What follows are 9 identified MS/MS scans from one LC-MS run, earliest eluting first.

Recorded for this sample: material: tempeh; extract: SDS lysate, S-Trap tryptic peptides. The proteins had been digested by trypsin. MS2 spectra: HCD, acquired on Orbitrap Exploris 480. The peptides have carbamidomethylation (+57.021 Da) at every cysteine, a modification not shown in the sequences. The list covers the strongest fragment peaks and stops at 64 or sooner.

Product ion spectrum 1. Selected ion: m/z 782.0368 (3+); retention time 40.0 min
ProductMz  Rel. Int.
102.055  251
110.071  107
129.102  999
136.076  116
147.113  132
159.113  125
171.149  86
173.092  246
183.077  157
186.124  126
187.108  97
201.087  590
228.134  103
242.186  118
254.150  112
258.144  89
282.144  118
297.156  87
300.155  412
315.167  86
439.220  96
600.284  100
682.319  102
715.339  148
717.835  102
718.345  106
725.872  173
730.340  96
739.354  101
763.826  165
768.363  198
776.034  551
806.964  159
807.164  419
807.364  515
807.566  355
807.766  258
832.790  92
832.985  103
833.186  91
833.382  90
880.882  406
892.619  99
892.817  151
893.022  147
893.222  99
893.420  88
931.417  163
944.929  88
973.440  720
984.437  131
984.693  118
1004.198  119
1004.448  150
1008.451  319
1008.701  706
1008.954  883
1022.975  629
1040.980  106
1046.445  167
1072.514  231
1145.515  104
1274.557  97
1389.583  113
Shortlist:
1. EAVVGKPHHDEVDNSSGFYEK (very high, 99%)
PTMs: none; Calculated monoisotopic mass: 2343.0768 Da; Backbone bonds with an ion: 14 of 20; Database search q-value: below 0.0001
Fragment matches:
m/z 102.055: a1
m/z 110.071: immonium H
m/z 129.102: y1-H2O
m/z 136.076: immonium Y
m/z 147.113: y1
m/z 173.092: a2
m/z 183.077: b2-H2O
m/z 186.124: GK internal
m/z 201.087: b2
m/z 258.144: y2-H2O
m/z 282.144: b3-H2O
m/z 300.155: b3
m/z 439.220: y3
m/z 682.319: y18+++
m/z 715.339: y19+++
m/z 730.340: y6
m/z 763.826: y13++
m/z 776.034: precursor-H2O+++
m/z 880.882: y15++
m/z 931.417: y8
m/z 944.929: y16++
m/z 973.440: y17++
m/z 1022.975: y18++
m/z 1046.445: y9
m/z 1072.514: y19++
m/z 1145.515: y10
m/z 1274.557: y11
m/z 1389.583: y12

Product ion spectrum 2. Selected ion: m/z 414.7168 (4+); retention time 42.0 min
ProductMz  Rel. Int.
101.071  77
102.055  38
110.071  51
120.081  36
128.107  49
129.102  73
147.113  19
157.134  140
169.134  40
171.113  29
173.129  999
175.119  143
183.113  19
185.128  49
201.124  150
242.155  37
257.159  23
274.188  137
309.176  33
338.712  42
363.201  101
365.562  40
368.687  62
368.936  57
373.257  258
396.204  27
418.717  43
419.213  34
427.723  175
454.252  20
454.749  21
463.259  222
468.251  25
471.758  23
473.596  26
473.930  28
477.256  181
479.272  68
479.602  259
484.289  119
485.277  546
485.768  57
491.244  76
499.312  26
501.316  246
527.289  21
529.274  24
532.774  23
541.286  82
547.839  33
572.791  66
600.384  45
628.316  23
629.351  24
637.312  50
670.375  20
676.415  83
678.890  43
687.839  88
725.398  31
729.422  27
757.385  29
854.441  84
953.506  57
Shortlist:
1. ALPTESDEHPKIYR (high, 90%)
PTMs: none; Calculated monoisotopic mass: 1654.8315 Da; Backbone bonds with an ion: 8 of 13; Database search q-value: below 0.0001
Fragment matches:
m/z 102.055: immonium E
m/z 110.071: immonium H
m/z 157.134: a2
m/z 175.119: y1
m/z 185.128: b2
m/z 338.712: y5++
m/z 368.687: y12++++
m/z 368.936: y12++++ 13C
m/z 471.758: y7++
m/z 491.244: y12+++
m/z 529.274: y8++
m/z 572.791: y9++
m/z 637.312: y10++
m/z 676.415: y5
m/z 687.839: y11++
Likely co-fragmented peptide: SIPVRKEDEVQVVR/4 at m/z 414.24, with b2 201.124, y2 274.188, y3 373.257, y4 501.316, y5 600.384, y6 729.422

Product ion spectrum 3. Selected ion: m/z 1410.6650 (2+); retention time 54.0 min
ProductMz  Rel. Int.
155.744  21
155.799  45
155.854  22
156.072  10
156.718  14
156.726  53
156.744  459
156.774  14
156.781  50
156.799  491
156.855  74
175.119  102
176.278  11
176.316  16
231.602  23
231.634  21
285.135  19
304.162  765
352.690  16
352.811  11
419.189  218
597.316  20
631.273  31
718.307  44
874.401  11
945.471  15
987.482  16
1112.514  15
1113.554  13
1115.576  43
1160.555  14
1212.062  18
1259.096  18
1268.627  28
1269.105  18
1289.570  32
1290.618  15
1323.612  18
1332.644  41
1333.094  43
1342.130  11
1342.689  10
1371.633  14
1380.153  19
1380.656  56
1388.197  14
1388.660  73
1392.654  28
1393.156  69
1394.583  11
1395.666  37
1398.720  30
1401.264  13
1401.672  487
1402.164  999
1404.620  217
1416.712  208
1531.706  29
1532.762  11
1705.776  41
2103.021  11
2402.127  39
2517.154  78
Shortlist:
1. HFLAQSFNTNEDTAEKLRSPDDER (very high, 99%)
PTMs: none; Calculated monoisotopic mass: 2819.3111 Da; Backbone bonds with an ion: 16 of 23; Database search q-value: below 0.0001
Fragment matches:
m/z 175.119: y1
m/z 285.135: b2
m/z 304.162: y2
m/z 419.189: y3
m/z 597.316: b5
m/z 631.273: y5
m/z 718.307: y6
m/z 874.401: y7
m/z 945.471: b8
m/z 987.482: y8
m/z 1112.514: y19++
m/z 1115.576: y9
m/z 1160.555: b10
m/z 1212.062: y21++
m/z 1259.096: b22++
m/z 1289.570: b11
m/z 1323.612: b23++
m/z 1342.130: y23++
m/z 1398.720: y12-H2O
m/z 1401.672: precursor-H2O++
m/z 1402.164: precursor-NH3++
m/z 1404.620: b12
m/z 1416.712: y12
m/z 1531.706: y13
m/z 1705.776: b15
m/z 2103.021: b18
m/z 2402.127: b21
m/z 2517.154: b22

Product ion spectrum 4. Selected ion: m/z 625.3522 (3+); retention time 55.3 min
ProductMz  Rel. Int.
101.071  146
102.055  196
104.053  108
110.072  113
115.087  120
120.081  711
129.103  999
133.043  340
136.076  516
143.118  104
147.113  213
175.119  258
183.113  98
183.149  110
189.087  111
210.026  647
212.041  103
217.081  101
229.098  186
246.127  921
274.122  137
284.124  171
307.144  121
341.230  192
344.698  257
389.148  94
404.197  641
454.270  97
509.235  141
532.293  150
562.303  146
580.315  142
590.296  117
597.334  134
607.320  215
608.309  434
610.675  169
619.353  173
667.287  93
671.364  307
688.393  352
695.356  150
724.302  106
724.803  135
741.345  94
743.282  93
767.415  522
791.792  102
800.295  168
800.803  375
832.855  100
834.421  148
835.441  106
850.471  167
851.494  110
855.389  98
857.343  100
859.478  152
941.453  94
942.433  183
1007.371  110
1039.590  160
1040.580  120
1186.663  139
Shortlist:
1. LARPVLGGSSTFPYPRR (high, 90%)
PTMs: none; Calculated monoisotopic mass: 1873.0323 Da; Backbone bonds with an ion: 4 of 16; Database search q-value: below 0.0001
Fragment matches:
m/z 120.081: immonium F
m/z 136.076: immonium Y
m/z 175.119: y1
m/z 341.230: b3
m/z 344.698: y5++
m/z 619.353: precursor-H2O+++
m/z 671.364: y5-NH3
m/z 688.393: y5
m/z 767.415: y14++
m/z 850.471: b16++
m/z 1039.590: b11
m/z 1186.663: b12

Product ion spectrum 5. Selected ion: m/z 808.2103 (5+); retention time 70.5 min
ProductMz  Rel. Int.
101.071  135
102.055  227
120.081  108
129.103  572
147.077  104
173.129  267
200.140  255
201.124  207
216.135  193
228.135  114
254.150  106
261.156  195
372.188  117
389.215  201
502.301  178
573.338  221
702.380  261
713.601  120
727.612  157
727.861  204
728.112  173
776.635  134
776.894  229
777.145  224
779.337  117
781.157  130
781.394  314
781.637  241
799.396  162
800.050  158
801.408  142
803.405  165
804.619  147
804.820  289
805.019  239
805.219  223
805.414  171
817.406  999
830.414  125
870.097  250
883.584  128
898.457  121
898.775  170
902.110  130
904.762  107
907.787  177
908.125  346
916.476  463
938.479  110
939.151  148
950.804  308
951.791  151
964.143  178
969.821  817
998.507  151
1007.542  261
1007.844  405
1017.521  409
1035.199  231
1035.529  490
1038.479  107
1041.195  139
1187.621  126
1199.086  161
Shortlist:
1. SKLDSQVYGDHTSQITKEHLEPNLEGLTVDEAIQNK (high, 90%)
PTMs: none; Calculated monoisotopic mass: 4036.0025 Da; Backbone bonds with an ion: 15 of 35; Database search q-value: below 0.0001
Fragment matches:
m/z 101.071: immonium Q
m/z 102.055: immonium E
m/z 129.103: y1-H2O
m/z 173.129: TV-CO internal
m/z 200.140: QV-CO internal
m/z 201.124: TV internal
m/z 216.135: b2
m/z 228.135: QV internal
m/z 261.156: y2
m/z 372.188: y3-NH3
m/z 389.215: y3
m/z 502.301: y4
m/z 573.338: y5
m/z 702.380: y6
m/z 799.396: y7-H2O
m/z 804.619: precursor-H2O^5
m/z 804.820: precursor-H2O^5 13C
m/z 805.019: precursor-H2O^5 13C2
m/z 805.219: precursor-H2O^5 13C3
m/z 817.406: y7
m/z 830.414: b15++
m/z 870.097: b23+++
m/z 898.457: y8-H2O
m/z 907.787: b24+++
m/z 908.125: b24+++ 13C
m/z 916.476: y8
m/z 950.804: b25+++
m/z 969.821: b26+++
m/z 1017.521: y9
m/z 1041.195: b28+++
m/z 1187.621: y11
m/z 1199.086: b21++

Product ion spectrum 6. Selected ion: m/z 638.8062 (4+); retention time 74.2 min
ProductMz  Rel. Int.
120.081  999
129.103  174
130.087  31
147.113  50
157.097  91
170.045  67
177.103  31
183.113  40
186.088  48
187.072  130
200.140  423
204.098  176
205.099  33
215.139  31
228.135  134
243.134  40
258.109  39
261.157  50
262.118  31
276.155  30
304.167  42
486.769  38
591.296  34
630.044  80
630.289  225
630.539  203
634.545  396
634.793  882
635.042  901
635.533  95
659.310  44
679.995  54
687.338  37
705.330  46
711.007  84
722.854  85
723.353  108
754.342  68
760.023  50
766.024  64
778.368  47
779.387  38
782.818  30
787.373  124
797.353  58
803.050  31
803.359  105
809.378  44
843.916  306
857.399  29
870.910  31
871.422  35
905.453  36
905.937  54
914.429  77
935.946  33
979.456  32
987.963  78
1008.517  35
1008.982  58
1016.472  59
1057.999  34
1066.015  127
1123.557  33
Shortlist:
1. VGFSTSSLHSHGVKCGDLFNFANA (high, 90%)
PTMs: only the fixed ones; Calculated monoisotopic mass: 2551.1914 Da; Backbone bonds with an ion: 7 of 23; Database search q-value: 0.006
Fragment matches:
m/z 120.081: immonium F
m/z 129.103: a2
m/z 157.097: b2
m/z 186.088: y2-H2O
m/z 187.072: y2-NH3
m/z 204.098: y2
m/z 205.099: y2 13C
m/z 258.109: y3-NH3
m/z 304.167: b3
m/z 634.545: precursor-NH3++++
m/z 634.793: precursor-NH3++++ 13C
m/z 635.042: precursor-NH3++++ 13C2
m/z 711.007: b20+++
m/z 760.023: b21+++
m/z 779.387: b8
m/z 1008.982: b19++
m/z 1066.015: b20++

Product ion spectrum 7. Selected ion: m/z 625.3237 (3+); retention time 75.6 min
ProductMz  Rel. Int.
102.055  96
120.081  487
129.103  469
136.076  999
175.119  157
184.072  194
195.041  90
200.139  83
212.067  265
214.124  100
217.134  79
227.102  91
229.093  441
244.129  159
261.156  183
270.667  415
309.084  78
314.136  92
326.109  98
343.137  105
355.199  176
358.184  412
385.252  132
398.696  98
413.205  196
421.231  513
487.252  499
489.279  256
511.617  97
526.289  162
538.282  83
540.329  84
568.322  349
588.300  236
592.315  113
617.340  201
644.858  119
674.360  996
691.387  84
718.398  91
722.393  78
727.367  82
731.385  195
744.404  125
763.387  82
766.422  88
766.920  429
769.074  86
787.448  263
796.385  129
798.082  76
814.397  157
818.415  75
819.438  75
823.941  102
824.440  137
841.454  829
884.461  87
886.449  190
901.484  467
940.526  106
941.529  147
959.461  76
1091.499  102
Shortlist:
1. NNNPFSFLVPPKESQR (high, 90%)
PTMs: none; Calculated monoisotopic mass: 1872.9482 Da; Backbone bonds with an ion: 6 of 15; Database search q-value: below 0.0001
Fragment matches:
m/z 102.055: immonium E
m/z 120.081: immonium F
m/z 175.119: y1
m/z 212.067: b2-NH3
m/z 229.093: b2
m/z 326.109: b3-NH3
m/z 343.137: b3
m/z 355.199: PKE internal
m/z 421.231: y7++
m/z 592.315: PFSFL internal
m/z 691.387: PFSFLV internal
m/z 744.404: y6
m/z 766.422: y13++
m/z 841.454: y7
m/z 940.526: y8

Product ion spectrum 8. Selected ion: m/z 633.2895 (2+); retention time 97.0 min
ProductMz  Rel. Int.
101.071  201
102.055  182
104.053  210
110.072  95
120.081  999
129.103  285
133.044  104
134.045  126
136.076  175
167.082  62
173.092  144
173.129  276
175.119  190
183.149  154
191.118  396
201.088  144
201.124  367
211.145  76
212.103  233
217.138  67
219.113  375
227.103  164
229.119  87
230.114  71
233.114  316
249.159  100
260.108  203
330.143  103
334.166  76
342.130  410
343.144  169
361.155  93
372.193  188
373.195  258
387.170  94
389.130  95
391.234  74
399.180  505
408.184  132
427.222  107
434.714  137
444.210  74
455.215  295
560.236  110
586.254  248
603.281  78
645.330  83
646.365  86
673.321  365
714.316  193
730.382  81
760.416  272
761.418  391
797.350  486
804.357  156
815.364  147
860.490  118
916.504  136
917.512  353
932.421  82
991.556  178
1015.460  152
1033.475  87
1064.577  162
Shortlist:
1. FAPEDIMQTVD (very high, 99%)
PTMs: none; Calculated monoisotopic mass: 1264.5646 Da; Backbone bonds with an ion: 7 of 10; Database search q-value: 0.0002
Fragment matches:
m/z 101.071: immonium Q
m/z 102.055: immonium E
m/z 104.053: immonium M
m/z 120.081: immonium F
m/z 134.045: y1
m/z 191.118: a2
m/z 219.113: b2
m/z 233.114: y2
m/z 334.166: y3
m/z 342.130: PED internal
m/z 343.144: MQT-H2O internal
m/z 361.155: MQT internal
m/z 444.210: y4-H2O
m/z 455.215: PEDI internal
m/z 560.236: b5
m/z 586.254: PEDIM internal
m/z 645.330: a6
m/z 673.321: b6
m/z 714.316: PEDIMQ internal
m/z 804.357: b7
m/z 932.421: b8
m/z 1015.460: b9-H2O
m/z 1033.475: b9

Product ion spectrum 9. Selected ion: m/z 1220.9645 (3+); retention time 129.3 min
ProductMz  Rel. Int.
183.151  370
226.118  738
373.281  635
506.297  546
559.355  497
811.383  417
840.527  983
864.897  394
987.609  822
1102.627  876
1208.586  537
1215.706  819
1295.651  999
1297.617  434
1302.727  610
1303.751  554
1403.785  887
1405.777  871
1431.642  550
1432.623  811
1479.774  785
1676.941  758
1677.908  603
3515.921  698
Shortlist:
1. QNIGQNSSPDIYNPQAGSITTATSLDFPALWLLK (high, 90%)
PTMs: none; Calculated monoisotopic mass: 3659.8471 Da; Backbone bonds with an ion: 10 of 33; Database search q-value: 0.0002
Fragment matches:
m/z 226.118: PQ internal
m/z 373.281: y3
m/z 559.355: y4
m/z 811.383: b8-H2O
m/z 840.527: y7
m/z 987.609: y8
m/z 1102.627: y9
m/z 1215.706: y10
m/z 1302.727: y11
m/z 1403.785: y12
m/z 1431.642: b13
m/z 1676.941: y15